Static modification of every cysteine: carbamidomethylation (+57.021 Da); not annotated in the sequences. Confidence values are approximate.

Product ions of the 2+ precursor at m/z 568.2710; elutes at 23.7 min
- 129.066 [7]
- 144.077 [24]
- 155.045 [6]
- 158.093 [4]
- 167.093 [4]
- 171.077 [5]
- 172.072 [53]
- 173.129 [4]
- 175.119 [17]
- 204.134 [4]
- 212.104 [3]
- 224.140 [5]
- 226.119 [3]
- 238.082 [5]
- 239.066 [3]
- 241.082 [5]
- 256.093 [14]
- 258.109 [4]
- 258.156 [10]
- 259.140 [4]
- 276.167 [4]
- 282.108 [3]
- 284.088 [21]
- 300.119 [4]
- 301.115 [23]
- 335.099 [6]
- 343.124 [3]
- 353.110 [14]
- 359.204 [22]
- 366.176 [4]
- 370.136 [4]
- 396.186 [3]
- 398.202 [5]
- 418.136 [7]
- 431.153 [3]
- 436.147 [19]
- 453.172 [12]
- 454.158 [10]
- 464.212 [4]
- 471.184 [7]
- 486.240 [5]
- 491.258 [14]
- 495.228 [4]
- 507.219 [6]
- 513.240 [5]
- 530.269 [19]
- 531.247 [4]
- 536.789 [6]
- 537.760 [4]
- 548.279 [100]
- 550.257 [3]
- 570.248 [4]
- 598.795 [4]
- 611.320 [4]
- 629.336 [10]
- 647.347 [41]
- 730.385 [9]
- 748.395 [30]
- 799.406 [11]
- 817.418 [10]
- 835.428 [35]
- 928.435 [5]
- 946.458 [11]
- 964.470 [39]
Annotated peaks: 175.119 [y_1 +R]; 276.167 [y_2 +T]; 491.258 [y_5 +GGT]; 548.279 [y_6 +G]; 647.347 [y_7 +V]; 748.395 [y_8 +T]; 835.428 [y_9 +S]; 964.470 [y_10 +E]; 172.072 [b_1 +[+43.0058]-Q]; 301.115 [b_2 +E]; 158.093 [y_1-NH3]; 258.156 [y_2-H2O]; 259.140 [y_2-NH3]; 359.204 [y_3-H2O]; 530.269 [y_6-H2O]; 531.247 [y_6-NH3]; 629.336 [y_7-H2O]; 730.385 [y_8-H2O]; 817.418 [y_9-H2O]; 946.458 [y_10-H2O]; 284.088 [b_2-NH3]; 370.136 [b_3-H2O]; 471.184 [b_4-H2O]; 570.248 [b_5-H2O]; 144.077 [a_1]
Ranked matches:
* [+43.0058]-QESTVGGGTTR, 99%
Modified residues: carbamylation on the N-terminus
Theoretical neutral mass: 1134.5265 Da
Precursor mass error: +0.8 ppm
Protein: Collagen alpha-1(XIV) chain (COL14A1, Q05707)
Protein's organism: Homo sapiens
Order not shown by the fragments: G7-T9

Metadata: This sample is of Homo sapiens origin. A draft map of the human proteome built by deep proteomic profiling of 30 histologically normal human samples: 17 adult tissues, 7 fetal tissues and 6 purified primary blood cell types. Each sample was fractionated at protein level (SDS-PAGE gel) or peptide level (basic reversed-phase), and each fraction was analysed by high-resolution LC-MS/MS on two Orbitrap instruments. The enzyme used for digestion was trypsin. Fragmented by HCD.